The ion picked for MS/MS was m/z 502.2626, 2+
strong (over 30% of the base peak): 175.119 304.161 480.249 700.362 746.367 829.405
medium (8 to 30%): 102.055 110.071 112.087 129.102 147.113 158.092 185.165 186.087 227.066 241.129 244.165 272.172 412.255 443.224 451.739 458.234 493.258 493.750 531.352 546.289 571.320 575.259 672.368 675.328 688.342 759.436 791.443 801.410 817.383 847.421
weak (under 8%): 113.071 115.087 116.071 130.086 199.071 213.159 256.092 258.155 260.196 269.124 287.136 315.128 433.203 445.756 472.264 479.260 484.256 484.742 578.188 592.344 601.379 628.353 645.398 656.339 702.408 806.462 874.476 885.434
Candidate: TRAELEER (confident, 99%)
Modified residues: none | Formula: C40H70N14O16 | Monoisotopic mass: 1002.5094 Da | Share of listed intensity explained: 61% | Backbone bonds with an ion: 7 of 7 | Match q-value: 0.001 | Protein: Tetratricopeptide repeat protein (Amuc_1443, B2UKZ2) | Residues: 222-229 | Species: Akkermansia muciniphila | Precursor neutral mass: 1002.511 Da | Order not fixed by the main ion series: none
Labelled peaks:
175.119 → y1 +R
304.161 → y2 +E
433.203 → y3 +E
546.289 → y4 +L
675.328 → y5 +E
746.367 → y6 +A
451.739 → y7^2 +R
258.155 → b2 +TR
458.234 → b4 +AE
571.320 → b5 +L
700.362 → b6 +E
829.405 → b7 +E
158.092 → y1-NH3
287.136 → y2-NH3
885.434 → y7-NH3
443.224 → y7-NH3^2
241.129 → b2-NH3
672.368 → a6
801.410 → a7
493.258 → p-H2O^2
493.750 → p-NH3^2
102.055 → Imm-E
112.087 → Imm-R-NH3

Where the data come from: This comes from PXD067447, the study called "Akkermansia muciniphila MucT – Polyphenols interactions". Species of origin: Akkermansia muciniphila ATCC BAA-835. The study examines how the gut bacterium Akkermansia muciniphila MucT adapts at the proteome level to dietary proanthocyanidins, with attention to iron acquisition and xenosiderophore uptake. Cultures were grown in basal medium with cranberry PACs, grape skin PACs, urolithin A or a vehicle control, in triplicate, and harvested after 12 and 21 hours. Experimental condition: strain: MucT (ATCC BAA-835); material: cells; medium: basal medium; treatment: vehicle control; time: 21 h. Peptides were generated by digestion with trypsin. The instrument in this experiment was Orbitrap Exploris 480; ions were fragmented by HCD.